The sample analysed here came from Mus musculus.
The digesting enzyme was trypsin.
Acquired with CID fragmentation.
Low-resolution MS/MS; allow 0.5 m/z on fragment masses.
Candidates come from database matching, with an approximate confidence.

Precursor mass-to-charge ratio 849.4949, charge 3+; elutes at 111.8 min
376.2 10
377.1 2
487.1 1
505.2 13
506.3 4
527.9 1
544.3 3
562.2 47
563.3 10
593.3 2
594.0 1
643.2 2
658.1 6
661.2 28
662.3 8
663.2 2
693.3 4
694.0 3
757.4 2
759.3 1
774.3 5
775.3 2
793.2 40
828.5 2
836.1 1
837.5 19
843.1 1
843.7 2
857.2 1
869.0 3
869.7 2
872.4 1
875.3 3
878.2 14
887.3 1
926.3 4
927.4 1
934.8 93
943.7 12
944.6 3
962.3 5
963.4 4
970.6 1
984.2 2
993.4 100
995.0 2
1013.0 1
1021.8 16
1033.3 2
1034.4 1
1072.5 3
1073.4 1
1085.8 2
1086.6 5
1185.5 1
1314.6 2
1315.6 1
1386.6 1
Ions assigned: 376.2 -> y1 +K(+229.16) | 505.2 -> y2 +E | 562.2 -> y3 +G | 661.2 -> y4 +V | 774.3 -> y5 +L | 875.3 -> y6 +T | 962.3 -> y7 +S | 837.5 -> y14(2+) | 995.0 -> y17(2+) +TVL | 1072.5 -> b8 | 593.3 -> b9(2+) +L | 1314.6 -> b10 +E | 693.3 -> b11(2+) +A | 793.2 -> b13(2+) +QA | 993.4 -> b17(2+) | 1021.8 -> b18(2+) +G | 544.3 -> y3-H2O | 934.8 -> b16-H2O(2+) or y16-H2O(2+) | 943.7 -> b16(2+) or y16(2+) | 377.1 -> y1 M+1 | 506.3 -> y2 M+1 | 563.3 -> y3 M+1 | 662.3 -> y4 M+1 | 775.3 -> y5 M+1 | 963.4 -> y7 M+1 | 1073.4 -> b8 M+1 | 1315.6 -> b10 M+1
Ranking:
1. (+229.16)-LESTVLSILEAQASTLVGEK(+229.16): confident, 99%
Modified residues: a TMT 6/10/11-plex tag on the N-terminus and a TMT 6/10/11-plex tag on K20 | Precursor mass error: +0.3 ppm | Share of listed intensity explained: 86% | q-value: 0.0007 | Observed mass: 2545.463 Da